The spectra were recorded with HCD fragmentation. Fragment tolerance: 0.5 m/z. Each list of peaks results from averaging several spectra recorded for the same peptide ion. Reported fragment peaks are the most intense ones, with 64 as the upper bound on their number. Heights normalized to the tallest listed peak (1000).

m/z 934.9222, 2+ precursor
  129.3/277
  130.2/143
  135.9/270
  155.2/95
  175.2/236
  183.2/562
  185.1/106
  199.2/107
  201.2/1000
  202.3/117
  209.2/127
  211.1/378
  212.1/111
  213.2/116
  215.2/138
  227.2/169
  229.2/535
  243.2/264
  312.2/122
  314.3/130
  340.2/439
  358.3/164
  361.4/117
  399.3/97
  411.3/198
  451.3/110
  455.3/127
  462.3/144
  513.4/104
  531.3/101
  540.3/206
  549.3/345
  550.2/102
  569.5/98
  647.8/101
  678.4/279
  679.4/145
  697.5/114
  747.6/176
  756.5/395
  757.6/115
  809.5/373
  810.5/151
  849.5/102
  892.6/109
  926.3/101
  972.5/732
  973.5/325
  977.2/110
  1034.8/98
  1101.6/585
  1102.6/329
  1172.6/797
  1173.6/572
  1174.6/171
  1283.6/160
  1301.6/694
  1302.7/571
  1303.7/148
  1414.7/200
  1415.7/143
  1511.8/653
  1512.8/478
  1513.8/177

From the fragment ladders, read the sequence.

Since the precursor at m/z 934.9222 has charge 2+, its neutral mass is 1867.830 Da.

y ladder, read from the C-terminal end, beginning with water plus a proton (19.018):
y1 175.2: +156.2 = R
y3 462.3: +287.1 = a gap consistent with M + R, or T + W
y4 549.3: +87.0 = S
y5 678.4: +129.1 = E
y6 809.5: +131.1 = M
y7 972.5: +163.0 = Y
y8 1101.6: +129.1 = E
y9 1172.6: +71.0 = A
y10 1301.6: +129.0 = E
y11 1414.7: +113.1 = L/I
y12 1511.8: +97.1 = P
Delta (MH+ - last y): 357.0 = a gap of unknown composition

b series read N-terminus first; origin at a proton (1.007):
b2 229.2: +228.2 = a gap consistent with D + L/I, or E + V, or M + P, or N + N
b3 358.3: +129.1 = E
b4 455.3: +97.0 = P
b6 697.5: +242.2 = a gap consistent with E + L/I, or K/Q + N

What the steps support is {228.2}EPLEAEYMES{287.1}R; they leave the rest open. Any L could be I.

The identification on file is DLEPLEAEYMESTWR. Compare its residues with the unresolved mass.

- DL: calculated 228.111, observed 228.2
- TW: calculated 287.127, observed 287.1
The peptide's calculated mass is 1867.830 Da.

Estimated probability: 99%
Labelled peaks: 175.2 = y1, 201.2 = a2, 211.1 = b2-H2O, 229.2 = b2, 340.2 = b3-H2O, 358.3 = b3, 455.3 = b4, 462.3 = y3, 531.3 = y4-H2O, 540.3 = a5, 549.3 = y4, 550.2 = y4 M+1, 678.4 = y5, 697.5 = b6, 747.6 = y12-H2O++, 756.5 = y12++, 809.5 = y6, 810.5 = y6 M+1, 972.5 = y7, 973.5 = y7 M+1, 1101.6 = y8, 1102.6 = y8 M+1, 1172.6 = y9, 1173.6 = y9 M+1, 1283.6 = y10-H2O, 1301.6 = y10, 1302.7 = y10 M+1, 1414.7 = y11, 1415.7 = y11 M+1, 1511.8 = y12, 1512.8 = y12 M+1